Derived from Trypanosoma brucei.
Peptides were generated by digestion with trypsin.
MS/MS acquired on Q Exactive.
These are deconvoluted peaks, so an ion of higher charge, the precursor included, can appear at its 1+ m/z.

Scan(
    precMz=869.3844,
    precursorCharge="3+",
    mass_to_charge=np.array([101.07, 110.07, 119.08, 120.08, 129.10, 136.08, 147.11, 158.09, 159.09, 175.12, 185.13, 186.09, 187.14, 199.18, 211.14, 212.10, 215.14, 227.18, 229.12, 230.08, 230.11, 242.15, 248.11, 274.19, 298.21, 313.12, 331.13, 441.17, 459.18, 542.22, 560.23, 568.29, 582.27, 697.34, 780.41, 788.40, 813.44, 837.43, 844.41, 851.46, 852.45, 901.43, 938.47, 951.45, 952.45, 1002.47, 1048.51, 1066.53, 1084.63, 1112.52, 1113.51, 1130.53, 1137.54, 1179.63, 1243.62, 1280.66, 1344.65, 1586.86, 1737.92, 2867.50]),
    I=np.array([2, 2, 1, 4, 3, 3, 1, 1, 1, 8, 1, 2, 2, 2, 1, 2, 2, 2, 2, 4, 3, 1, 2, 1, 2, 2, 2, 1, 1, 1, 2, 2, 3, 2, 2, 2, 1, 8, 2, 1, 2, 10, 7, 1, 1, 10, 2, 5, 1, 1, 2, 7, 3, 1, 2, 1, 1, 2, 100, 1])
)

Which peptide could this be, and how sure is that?
DNTQTSSNGGNDATLQTGFEM[Oxidation]FVR [near certain, 99%]

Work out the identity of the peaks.
175.12 y1, 274.19 y2, 568.29 y4, 697.34 y5, 844.41 y6, 901.43 y7, 1002.47 y8, 1130.53 y9, 1243.62 y10, 1344.65 y11, 230.08 b2, 331.13 b3, 459.18 b4, 560.23 b5, 158.09 y1-17, 780.41 y6-64, 837.43 y7-64, 938.47 y8-64, 1066.53 y9-64, 1112.52 y9-18, 1113.51 y9-17, 1280.66 y11-64, 313.12 b3-18, 441.17 b4-18, 542.22 b5-18, 101.07 imm. Q, 120.08 imm. F